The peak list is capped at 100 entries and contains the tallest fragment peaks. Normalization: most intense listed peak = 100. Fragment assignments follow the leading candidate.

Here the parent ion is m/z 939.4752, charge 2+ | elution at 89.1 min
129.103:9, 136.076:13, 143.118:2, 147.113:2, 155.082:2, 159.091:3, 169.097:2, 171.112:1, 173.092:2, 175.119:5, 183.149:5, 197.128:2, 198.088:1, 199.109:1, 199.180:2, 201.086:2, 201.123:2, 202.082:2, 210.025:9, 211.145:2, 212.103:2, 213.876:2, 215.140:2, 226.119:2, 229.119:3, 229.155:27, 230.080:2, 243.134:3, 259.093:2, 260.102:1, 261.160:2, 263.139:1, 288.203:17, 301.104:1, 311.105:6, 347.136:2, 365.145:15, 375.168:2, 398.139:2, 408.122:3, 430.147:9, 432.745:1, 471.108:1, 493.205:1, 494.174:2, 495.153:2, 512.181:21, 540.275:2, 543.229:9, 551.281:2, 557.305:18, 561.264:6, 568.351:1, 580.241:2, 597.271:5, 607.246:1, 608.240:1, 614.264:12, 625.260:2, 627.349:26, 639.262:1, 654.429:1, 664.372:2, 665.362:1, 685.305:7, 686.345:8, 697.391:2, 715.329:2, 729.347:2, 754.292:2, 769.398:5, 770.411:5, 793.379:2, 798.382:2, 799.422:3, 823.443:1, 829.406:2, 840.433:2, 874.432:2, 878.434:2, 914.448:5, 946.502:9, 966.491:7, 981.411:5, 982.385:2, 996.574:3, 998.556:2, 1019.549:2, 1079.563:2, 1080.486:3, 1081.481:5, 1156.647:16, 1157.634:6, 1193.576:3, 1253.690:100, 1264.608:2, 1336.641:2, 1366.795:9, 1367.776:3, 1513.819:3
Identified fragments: 175.119 y1 +R, 288.203 y2 +L, 557.305 y5 +PGD, 686.345 y6 +E, 946.502 y8 +FL, 1156.647 y10 +PL, 1253.690 y11 +P, 627.349 y11++, 1513.819 y13 +M(ox)L, 202.082 b2 +NS, 365.145 b3 +Y, 512.181 b4 +M(ox), 625.260 b5 +L, 540.275 y5-NH3, 347.136 b3-H2O, 494.174 b4-H2O, 495.153 b4-NH3, 561.264 b5-CH4SO, 608.240 b5-NH3, 914.448 b8-H2O, 597.271 a5, 155.082 int(PG), 183.149 int(LP-CO), 201.123 int(DL-CO), 211.145 int(LP), 215.140 int(LE-CO), 229.119 int(DL), 243.134 int(LE), 261.160 int(LF), 311.105 int(YM(ox)), 398.139 int(SYM(ox)), 568.351 int(PPLFL), 697.391 int(PPLFLE), 136.076 immonium Y
Putative peptide: NSYM(ox)LPPLFLEPGDLR
Conf.: 0.99
Not ruled out: none
Modifications: oxidation on M4; Cleavages seen: 10 of 15; Protein's organism: Homo sapiens

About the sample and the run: The sample is from Homo sapiens. Experimental condition: material: lung tissue; clinical group: lung adenocarcinoma tumor; method: nanoLC-MS/MS, Q Exactive Plus, data-dependent, label-free. The fragments were produced by HCD.